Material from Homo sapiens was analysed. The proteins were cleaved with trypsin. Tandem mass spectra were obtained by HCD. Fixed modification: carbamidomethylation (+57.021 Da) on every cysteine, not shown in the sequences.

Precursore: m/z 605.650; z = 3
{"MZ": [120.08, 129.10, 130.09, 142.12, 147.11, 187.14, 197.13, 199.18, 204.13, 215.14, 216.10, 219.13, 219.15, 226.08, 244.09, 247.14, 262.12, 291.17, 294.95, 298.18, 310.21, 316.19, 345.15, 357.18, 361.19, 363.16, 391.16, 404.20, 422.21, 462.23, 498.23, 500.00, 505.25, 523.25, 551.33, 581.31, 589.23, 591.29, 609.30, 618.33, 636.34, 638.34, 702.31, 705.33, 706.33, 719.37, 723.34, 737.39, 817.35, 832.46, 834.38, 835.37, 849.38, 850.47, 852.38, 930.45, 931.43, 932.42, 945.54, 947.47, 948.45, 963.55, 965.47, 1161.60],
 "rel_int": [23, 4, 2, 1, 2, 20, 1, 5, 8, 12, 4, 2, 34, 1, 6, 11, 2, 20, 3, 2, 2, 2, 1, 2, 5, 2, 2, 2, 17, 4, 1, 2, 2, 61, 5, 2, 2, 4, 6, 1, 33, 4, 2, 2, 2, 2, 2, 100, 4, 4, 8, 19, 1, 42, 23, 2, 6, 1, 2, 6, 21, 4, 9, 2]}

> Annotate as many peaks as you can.
y1 147.11
y2 204.13
y3 291.17
y4 422.21
y5 523.25
y6 636.34
y7 737.39
y8 850.47
y9 963.55
b2 247.14
b3 361.19
b4 462.23
b5 609.30
b6 723.34
b8 965.47
y1-18 129.10
y1-17 130.09
y4-18 404.20
y5-18 505.25
y6-18 618.33
y7-18 719.37
y8-18 832.46
y9-18 945.54
b5-18 591.29
b6-18 705.33
b7-18 834.38
b7-17 835.37
b8-18 947.47
b8-17 948.45
b10-18 1161.60
a2 219.15
a5 581.31
IT-28 internal 187.14
IT-18 internal 197.13
IT internal 215.14
NT internal 216.10
NE-18 internal 226.08
NE internal 244.09
FN internal 262.12
TIT-18 internal 298.18
TIT internal 316.19
NTF-18 internal 345.15
NEL internal 357.18
NTF internal 363.16
FNE internal 391.16
F immonium 120.08

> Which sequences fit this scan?
FVNTFNELITITMSGK
Confidence: very high, 99%
Competing matches: none